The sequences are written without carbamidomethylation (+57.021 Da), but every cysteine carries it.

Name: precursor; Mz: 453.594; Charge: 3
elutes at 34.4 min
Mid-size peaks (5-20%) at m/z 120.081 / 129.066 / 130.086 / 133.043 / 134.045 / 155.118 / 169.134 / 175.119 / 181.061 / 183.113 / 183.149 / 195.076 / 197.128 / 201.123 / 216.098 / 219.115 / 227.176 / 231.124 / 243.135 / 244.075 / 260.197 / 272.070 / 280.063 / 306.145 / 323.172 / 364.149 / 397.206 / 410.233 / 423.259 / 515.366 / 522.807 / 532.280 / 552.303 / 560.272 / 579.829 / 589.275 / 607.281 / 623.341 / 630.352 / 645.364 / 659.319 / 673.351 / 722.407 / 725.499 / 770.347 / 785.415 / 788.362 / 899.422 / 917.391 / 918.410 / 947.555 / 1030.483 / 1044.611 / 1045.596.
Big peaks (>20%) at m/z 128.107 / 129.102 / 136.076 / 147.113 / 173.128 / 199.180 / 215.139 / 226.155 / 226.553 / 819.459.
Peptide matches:
  VTNPKPVAEYIK: 99%
PTMs: none | Cleavages seen: 11 of 11 | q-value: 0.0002 | Protein: Pyruvate ferredoxin oxidoreductase (CBS1_03510, A0ABX5QR03) | Protein positions: 268-279 | Neutral mass: 1357.760 Da | Order not fixed by the main ion series: none
Ions assigned:
147.113 → y1 +K
260.197 → y2 +I
423.259 → y3 +Y
552.303 → y4 +E
623.341 → y5 +A
722.407 → y6 +V
819.459 → y7 +P
410.233 → y7++
947.555 → y8 +K
1044.611 → y9 +P
522.807 → y9++
579.829 → y10++ +N
630.352 → y11++ +T
201.123 → b2 +VT
129.102 → y1-H2O
130.086 → y1-NH3
183.113 → b2-H2O
173.128 → a2
364.149 → int AEY
397.206 → int PVAE
560.272 → int PVAEY
673.351 → int PVAEYI
136.076 → Y immonium

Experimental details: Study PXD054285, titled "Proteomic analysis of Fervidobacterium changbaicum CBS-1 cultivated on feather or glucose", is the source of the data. This sample is of Fervidobacterium changbaicum origin. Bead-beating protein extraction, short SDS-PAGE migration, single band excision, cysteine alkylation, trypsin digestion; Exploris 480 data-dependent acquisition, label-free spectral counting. Sample details: strain: CBS-1; genome: CP026721. The proteins underwent trypsin digestion. Spectra were acquired on Orbitrap Exploris 480.